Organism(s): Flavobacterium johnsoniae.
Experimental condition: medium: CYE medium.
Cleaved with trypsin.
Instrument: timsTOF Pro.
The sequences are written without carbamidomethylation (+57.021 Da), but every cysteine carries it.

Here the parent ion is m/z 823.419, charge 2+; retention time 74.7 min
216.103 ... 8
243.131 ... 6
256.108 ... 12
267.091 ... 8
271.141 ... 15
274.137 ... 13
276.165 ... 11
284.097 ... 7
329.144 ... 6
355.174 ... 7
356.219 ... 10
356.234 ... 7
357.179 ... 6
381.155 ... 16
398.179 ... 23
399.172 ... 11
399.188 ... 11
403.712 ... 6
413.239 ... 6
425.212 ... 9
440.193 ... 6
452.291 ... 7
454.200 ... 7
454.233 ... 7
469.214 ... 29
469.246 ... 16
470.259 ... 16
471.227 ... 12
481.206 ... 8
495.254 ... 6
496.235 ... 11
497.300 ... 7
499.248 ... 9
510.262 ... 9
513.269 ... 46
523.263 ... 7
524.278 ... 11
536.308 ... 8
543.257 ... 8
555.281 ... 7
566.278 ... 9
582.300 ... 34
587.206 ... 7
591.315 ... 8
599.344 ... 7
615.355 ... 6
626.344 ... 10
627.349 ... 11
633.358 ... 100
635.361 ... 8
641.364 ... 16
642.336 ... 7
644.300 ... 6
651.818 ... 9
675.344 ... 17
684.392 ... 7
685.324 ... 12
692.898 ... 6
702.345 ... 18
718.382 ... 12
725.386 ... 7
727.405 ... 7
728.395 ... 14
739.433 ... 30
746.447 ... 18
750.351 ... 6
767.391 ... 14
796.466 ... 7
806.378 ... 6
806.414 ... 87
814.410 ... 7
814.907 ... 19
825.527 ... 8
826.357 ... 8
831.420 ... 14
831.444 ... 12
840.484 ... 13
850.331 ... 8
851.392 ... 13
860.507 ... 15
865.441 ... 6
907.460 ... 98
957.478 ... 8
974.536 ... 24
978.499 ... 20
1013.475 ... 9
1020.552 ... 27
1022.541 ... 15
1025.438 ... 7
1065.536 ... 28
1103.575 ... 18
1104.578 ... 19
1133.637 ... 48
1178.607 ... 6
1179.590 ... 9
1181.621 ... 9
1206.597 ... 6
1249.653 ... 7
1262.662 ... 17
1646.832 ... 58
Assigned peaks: b2 (243.131) | b3 (357.179) | y4 (536.308) | b4 (543.257) | y5-18 (615.355) | y5 (633.358) | y11(2+) (702.345) | y6 (746.447) | parent-18(2+) (814.410) | parent-17(2+) (814.907) | y8 (974.536) | b8 (1013.475) | y9 (1103.575) | y9 13C (1104.578)
Peptide: IENWENNLPEFIK
Estimated confidence: 99%
Modified residues: none | Matched intensity: 18% | Protein: CinA-like protein (Fjoh_4984, A5F9Y3) | Species: Flavobacterium johnsoniae | Neutral mass: 1644.823 Da
Probable co-eluting peptide: GVNIELITPSVSNFR/2 at m/z 823.45, with b3 (271.141) | b5 (513.269) | y4 (523.263) | b7 (739.433) | y7 (806.414) | b8 (840.484) | y8 (907.460) | y9 (1020.552) | y10 (1133.637)